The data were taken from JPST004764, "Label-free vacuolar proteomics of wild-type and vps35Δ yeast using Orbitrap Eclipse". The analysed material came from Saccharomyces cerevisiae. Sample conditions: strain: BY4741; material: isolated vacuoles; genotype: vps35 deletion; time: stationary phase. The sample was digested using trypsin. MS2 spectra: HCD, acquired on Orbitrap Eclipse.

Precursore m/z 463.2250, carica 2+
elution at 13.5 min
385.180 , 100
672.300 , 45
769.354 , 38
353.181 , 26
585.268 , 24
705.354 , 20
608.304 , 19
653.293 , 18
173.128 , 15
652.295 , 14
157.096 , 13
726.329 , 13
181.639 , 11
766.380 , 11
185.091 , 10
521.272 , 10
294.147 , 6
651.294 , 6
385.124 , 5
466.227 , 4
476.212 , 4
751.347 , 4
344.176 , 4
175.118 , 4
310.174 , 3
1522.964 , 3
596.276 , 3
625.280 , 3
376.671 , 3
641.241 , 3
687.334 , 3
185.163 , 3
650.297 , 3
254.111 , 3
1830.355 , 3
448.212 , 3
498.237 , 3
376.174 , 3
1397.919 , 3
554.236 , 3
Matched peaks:
294.147,y2 +M(ox)K
498.237,y4 +GF
585.268,y5 +S
672.300,y6 +S
769.354,y7 +P
385.180,y7++
157.096,b2 +GV
521.272,y5-CH4SO
608.304,y6-CH4SO
705.354,y7-CH4SO
751.347,y7-H2O
353.181,y7-CH4SO++
376.174,y7-H2O++
185.091,PS internal
476.212,PSSGF internal
Match: GVPSSGFM(ox)K
Estimated confidence: 99%
Alternative assignments: none
Modifications: oxidation on M8 | Monoisotopic mass: 924.4375 Da | Precursor mass error: -2.2 ppm | Explained intensity: 69% | Bonds covered: 5 of 8 | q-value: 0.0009 | Source protein: Alpha-soluble NSF attachment protein (SEC17, P32602) | Protein positions: 15-23 | Measured neutral mass: 924.435 Da | Residues whose order the peaks leave open: G1-V2, G6-F7, M8-K9